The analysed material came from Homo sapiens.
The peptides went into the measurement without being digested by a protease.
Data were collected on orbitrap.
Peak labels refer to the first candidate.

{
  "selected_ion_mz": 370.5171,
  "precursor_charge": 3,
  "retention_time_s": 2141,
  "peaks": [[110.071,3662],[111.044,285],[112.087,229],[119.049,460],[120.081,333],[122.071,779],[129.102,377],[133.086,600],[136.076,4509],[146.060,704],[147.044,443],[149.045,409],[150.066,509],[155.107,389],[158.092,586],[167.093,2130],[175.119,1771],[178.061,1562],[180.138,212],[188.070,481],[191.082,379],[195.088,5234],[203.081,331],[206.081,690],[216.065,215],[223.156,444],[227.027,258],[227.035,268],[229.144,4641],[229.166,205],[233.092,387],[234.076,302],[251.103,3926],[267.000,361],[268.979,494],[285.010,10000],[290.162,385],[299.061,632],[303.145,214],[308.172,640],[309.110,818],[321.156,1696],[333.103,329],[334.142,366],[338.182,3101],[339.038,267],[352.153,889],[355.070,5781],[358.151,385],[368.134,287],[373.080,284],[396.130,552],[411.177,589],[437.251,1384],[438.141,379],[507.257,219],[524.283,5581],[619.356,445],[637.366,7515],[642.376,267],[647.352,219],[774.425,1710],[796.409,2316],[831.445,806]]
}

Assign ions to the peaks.
175.119	y1+
338.182	y2+
437.251	y3+
524.283	y4+
637.366	y5+
774.425	y6+
831.445	y7+
158.092	y1-NH3+
321.156	y2-NH3+
507.257	y4-NH3+
619.356	y5-H2O+
251.103	a2+
167.093	internal GH-CO
195.088	internal GH
308.172	internal GHL
358.151	internal YGH
110.071	imm H
112.087	imm R-NH3
136.076	imm Y

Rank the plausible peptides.
DYGHLSVYR, probability 99%

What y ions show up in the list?
y1, y2, y3, y4, y5, y6 and y7.

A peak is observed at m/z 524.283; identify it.
mz=524.283; ion=y4+; description=the last 4 residues (SVYR), charge 1+

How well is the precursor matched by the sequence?
The error is -0.6 ppm relative to the theoretical m/z of 370.5173.